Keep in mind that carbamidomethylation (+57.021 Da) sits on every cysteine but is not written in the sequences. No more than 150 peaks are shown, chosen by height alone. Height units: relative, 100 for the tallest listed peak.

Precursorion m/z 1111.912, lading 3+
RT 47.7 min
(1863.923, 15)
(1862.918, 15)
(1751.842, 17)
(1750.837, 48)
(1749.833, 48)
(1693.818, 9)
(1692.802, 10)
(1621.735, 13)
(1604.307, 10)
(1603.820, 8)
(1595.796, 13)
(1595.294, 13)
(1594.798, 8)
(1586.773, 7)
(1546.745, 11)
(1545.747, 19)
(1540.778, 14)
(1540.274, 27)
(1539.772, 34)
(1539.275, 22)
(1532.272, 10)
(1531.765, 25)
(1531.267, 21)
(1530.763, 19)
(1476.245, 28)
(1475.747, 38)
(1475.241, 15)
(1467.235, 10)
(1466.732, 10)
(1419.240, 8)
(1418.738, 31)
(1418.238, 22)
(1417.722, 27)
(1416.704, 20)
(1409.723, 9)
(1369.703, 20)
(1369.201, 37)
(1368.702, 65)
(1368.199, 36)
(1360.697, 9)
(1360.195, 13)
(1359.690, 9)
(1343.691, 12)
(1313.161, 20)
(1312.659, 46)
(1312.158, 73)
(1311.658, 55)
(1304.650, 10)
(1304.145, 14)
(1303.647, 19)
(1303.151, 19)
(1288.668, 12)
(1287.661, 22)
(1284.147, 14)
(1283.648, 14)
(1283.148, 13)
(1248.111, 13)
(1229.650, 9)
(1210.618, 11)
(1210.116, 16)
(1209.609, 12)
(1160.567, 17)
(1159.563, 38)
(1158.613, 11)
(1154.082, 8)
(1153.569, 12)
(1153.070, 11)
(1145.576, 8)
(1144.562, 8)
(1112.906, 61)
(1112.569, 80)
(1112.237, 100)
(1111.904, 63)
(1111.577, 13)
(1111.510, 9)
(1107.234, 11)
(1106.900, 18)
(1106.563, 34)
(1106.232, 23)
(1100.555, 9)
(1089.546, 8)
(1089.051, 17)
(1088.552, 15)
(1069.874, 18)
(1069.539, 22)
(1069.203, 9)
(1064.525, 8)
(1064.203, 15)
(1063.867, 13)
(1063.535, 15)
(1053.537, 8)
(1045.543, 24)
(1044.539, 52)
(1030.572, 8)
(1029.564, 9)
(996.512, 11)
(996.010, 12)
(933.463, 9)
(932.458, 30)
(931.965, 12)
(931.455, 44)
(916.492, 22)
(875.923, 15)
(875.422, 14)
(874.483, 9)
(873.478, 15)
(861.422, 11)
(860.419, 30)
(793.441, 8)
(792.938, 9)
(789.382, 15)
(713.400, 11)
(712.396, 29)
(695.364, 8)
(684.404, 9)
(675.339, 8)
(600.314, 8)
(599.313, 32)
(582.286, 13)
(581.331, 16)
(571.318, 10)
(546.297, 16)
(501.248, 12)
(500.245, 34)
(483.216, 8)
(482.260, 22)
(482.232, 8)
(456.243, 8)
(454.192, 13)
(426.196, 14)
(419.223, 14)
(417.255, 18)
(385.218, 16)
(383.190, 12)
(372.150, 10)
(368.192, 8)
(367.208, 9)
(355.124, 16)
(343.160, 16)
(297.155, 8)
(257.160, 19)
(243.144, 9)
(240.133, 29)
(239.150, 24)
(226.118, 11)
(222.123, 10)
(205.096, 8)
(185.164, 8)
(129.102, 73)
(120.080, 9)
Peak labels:
| m/z | ion |
|---|---|
| 417.255 | y3 |
| 546.297 | y4 |
| 675.339 | y5 |
| 789.382 | y6 |
| 860.419 | y7 |
| 931.455 | y8 |
| 1044.539 | y9 |
| 1159.563 | y10 |
| 1287.661 | y11 |
| 1416.704 | y12 |
| 1545.747 | y13 |
| 1692.802 | y14 |
| 1749.833 | y15 |
| 875.422 | y15²⁺ |
| 1862.918 | y16 |
| 996.010 | y17²⁺ |
| 1088.552 | y19²⁺ |
| 1153.070 | y20²⁺ |
| 1209.609 | y21²⁺ |
| 1283.148 | y22²⁺ |
| 1311.658 | y23²⁺ |
| 1368.199 | y24²⁺ |
| 1417.722 | y25²⁺ |
| 1475.241 | y26²⁺ |
| 1539.275 | y27²⁺ |
| 1069.203 | y28³⁺ |
| 257.160 | b2 |
| 385.218 | b3 |
| 500.245 | b4 |
| 599.313 | b5 |
| 712.396 | b6 |
| 916.492 | b8 |
| 1029.564 | b9 |
| 1158.613 | b10 |
| 1229.650 | b11 |
| 1343.691 | b12 |
| 792.938 | b14²⁺ |
| 129.102 | y1-H2O |
| 1144.562 | y20-NH3²⁺ |
| 1303.151 | y23-NH3²⁺ |
| 1359.690 | y24-NH3²⁺ |
| 1466.732 | y26-NH3²⁺ |
| 1530.763 | y27-NH3²⁺ |
| 1594.798 | y28-NH3²⁺ |
| 239.150 | b2-H2O |
| 240.133 | b2-NH3 |
| 120.080 | b2-H2O²⁺ |
| 367.208 | b3-H2O |
| 368.192 | b3-NH3 |
| 482.232 | b4-H2O |
| 483.216 | b4-NH3 |
| 582.286 | b5-NH3 |
| 695.364 | b6-NH3 |
| 571.318 | a5 |
| 684.404 | a6 |
| 1106.232 | parent-NH3³⁺ |
| 1111.904 | parent³⁺ |
| 205.096 | int GF |
| 243.144 | int NK |
| 343.160 | int QDV |
| 372.150 | int QQD |
| 456.243 | int QDVL |
| 501.248 | b4 iso1 |
| 600.314 | b5 iso1 |
| 713.400 | b6 iso1 |
| 793.441 | b14²⁺ iso1 |
| 861.422 | y7 iso1 |
| 875.923 | y15²⁺ iso1 |
| 932.458 | y8 iso1 |
| 933.463 | y8 iso2 |
| 996.512 | y17²⁺ iso1 |
| 1030.572 | b9 iso1 |
| 1045.543 | y9 iso1 |
| 1069.539 | y28³⁺ iso1 |
| 1069.874 | y28³⁺ iso2 |
| 1089.051 | y19²⁺ iso1 |
| 1089.546 | y19²⁺ iso2 |
| 1106.563 | parent-NH3³⁺ iso1 |
| 1106.900 | parent-NH3³⁺ iso2 |
| 1107.234 | parent-NH3³⁺ iso3 |
| 1112.237 | parent³⁺ iso1 |
| 1112.569 | parent³⁺ iso2 |
| 1112.906 | parent³⁺ iso3 |
| 1153.569 | y20²⁺ iso1 |
| 1160.567 | y10 iso1 |
| 1210.116 | y21²⁺ iso1 |
| 1210.618 | y21²⁺ iso2 |
| 1283.648 | y22²⁺ iso1 |
| 1284.147 | y22²⁺ iso2 |
| 1288.668 | y11 iso1 |
| 1303.647 | y23-NH3²⁺ iso1 |
| 1304.145 | y23-NH3²⁺ iso2 |
| 1304.650 | y23-NH3²⁺ iso3 |
| 1312.158 | y23²⁺ iso1 |
| 1312.659 | y23²⁺ iso2 |
| 1313.161 | y23²⁺ iso3 |
| 1360.195 | y24-NH3²⁺ iso1 |
| 1360.697 | y24-NH3²⁺ iso2 |
| 1368.702 | y24²⁺ iso1 |
| 1369.201 | y24²⁺ iso2 |
| 1369.703 | y24²⁺ iso3 |
| 1467.235 | y26-NH3²⁺ iso1 |
| 1475.747 | y26²⁺ iso1 |
| 1476.245 | y26²⁺ iso2 |
| 1531.267 | y27-NH3²⁺ iso1 |
| 1531.765 | y27-NH3²⁺ iso2 |
| 1532.272 | y27-NH3²⁺ iso3 |
| 1539.772 | y27²⁺ iso1 |
| 1540.274 | y27²⁺ iso2 |
| 1540.778 | y27²⁺ iso3 |
| 1546.745 | y13 iso1 |
| 1595.294 | y28-NH3²⁺ iso1 |
| 1595.796 | y28-NH3²⁺ iso2 |
| 1693.818 | y14 iso1 |
| 1750.837 | y15 iso1 |
| 1751.842 | y15 iso2 |
| 1863.923 | y16 iso1 |
Rank 1: KQQDVLGFLEANKIGFEEKDIAANEENRK
Posterior probability: 0.99
PTMs: none | Calculated monoisotopic mass: 3332.7001 Da | Protein match: Adapter SH3BGRL (SH3BGRL, O75368) | Organism: Homo sapiens | Neutral mass: 3332.714 Da | Residues whose order the peaks leave open: N27-K29

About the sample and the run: Sample source (organism): Homo sapiens. Sample conditions: clinical group: histologically normal; time: fetal; material: testis; extract: basic reversed-phase peptide fractionation; method: basic reversed-phase fractionation, LTQ Orbitrap Elite; fraction: 29. Digestion enzyme: trypsin. Frag. method: HCD.